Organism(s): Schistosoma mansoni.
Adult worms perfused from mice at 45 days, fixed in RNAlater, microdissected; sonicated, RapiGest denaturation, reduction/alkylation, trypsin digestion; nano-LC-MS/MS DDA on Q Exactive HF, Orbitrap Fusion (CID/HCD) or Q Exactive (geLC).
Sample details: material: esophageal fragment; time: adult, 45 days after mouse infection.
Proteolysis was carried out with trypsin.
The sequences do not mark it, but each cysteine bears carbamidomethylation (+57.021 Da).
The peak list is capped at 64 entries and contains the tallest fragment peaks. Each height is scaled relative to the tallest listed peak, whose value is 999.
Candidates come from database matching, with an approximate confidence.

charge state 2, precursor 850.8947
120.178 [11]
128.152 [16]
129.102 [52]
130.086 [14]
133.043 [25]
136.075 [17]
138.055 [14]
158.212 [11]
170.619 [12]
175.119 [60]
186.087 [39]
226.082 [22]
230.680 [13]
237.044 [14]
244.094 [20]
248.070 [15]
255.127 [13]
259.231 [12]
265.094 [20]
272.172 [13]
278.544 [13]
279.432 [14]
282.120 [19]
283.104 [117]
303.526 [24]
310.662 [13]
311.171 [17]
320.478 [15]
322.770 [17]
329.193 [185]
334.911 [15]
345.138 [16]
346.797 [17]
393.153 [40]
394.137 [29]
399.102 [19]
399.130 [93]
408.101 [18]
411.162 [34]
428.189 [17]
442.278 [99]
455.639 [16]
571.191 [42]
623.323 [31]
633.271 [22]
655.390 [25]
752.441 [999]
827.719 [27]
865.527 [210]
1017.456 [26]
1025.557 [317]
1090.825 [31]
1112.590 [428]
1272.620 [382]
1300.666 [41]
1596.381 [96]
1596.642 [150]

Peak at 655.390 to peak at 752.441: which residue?
Spacing 97.051 -> proline (P), residue mass 97.053.

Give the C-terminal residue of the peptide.
Arginine [R].

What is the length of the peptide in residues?
Length: 15 residues.

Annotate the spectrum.
y1+ +R at 175.12, y2+ +P at 272.17, y3+ +G at 329.19, y4+ +I at 442.28, y6+ +NV at 655.39, y7+ +P at 752.44, y8+ +L at 865.53, y9+ +C at 1025.56, y10+ +S at 1112.59, y11+ +C at 1272.62, b2+ +EN at 244.09, b2-H2O+ at 226.08, b3-H2O+ at 283.10, b4-H2O+ at 411.16, b5-H2O+ at 571.19, int(GQ) at 186.09, int(CS) at 248.07, int(PNV) at 311.17, int(CSC) at 408.10, Imm-C(cam) at 133.04

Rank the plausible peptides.
ENGQCSCLPNVIGPR (0.99)

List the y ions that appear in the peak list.
y1, y2, y3, y4, y6, y7, y8, y9, y10 and y11.

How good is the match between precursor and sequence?
The expected m/z is 850.8958, making the error -1.3 ppm.

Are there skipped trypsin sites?
No site was missed.